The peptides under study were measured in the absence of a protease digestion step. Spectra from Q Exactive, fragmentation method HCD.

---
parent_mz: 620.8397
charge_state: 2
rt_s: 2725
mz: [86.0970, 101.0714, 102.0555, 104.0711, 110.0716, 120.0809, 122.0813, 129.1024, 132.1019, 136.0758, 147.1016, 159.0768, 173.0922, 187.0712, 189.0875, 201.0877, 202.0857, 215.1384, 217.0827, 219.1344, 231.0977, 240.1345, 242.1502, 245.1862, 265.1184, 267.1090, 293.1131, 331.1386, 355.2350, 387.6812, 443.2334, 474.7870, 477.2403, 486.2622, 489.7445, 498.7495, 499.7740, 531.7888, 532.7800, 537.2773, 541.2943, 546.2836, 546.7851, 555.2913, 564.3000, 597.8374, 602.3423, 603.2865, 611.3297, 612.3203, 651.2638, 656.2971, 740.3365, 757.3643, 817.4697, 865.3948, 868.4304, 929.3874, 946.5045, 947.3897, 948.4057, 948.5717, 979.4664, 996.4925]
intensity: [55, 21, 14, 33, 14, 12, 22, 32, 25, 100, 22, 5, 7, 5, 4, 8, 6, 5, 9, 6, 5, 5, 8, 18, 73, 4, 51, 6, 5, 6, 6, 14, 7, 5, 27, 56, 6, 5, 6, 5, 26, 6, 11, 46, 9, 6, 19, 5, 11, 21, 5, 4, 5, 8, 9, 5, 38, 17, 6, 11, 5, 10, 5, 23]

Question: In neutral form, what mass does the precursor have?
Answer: The value is 1239.665 Da, the product of (m/z − 1.00728) and 2.

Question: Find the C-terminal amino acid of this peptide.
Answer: Leucine or isoleucine, L/I.

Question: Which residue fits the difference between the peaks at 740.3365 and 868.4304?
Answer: Gap: 128.0939 | Match: lysine (K) | Residue mass: 128.0950

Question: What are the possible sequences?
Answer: YEYRQKQIL
P(correct): 0.99

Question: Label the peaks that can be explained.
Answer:
- 136.0758: Imm-Y
- 265.1184: a2
- 498.7495: b7++
- 86.0970: Imm-L/I
- 293.1131: b2
- 555.2913: b8++
- 868.4304: b6
- 489.7445: b7-H2O++
- 132.1019: y1
- 996.4925: b7
- 101.0714: Imm-Q
- 612.3203: precursor-NH3++
- 245.1862: y2
- 474.7870: y7++
- 102.0555: Imm-E
- 948.5717: y7
- 242.1502: int. QI
- 546.2836: b8-H2O++
- 740.3365: b5
- 979.4664: b7-NH3
- 355.2350: y3-H2O

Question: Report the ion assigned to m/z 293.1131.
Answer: What appears at m/z 293.1131 is b2, namely the first 2 residues (YE), charge 1+.

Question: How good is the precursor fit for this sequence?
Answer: The theoretical m/z is 620.8379, which gives an error of +3.0 ppm.

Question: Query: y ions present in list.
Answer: y1, y2 and y7.

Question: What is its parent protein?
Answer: Afadin- and alpha-actinin-binding protein (SSX2IP, Q9Y2D8), residues 263 to 271.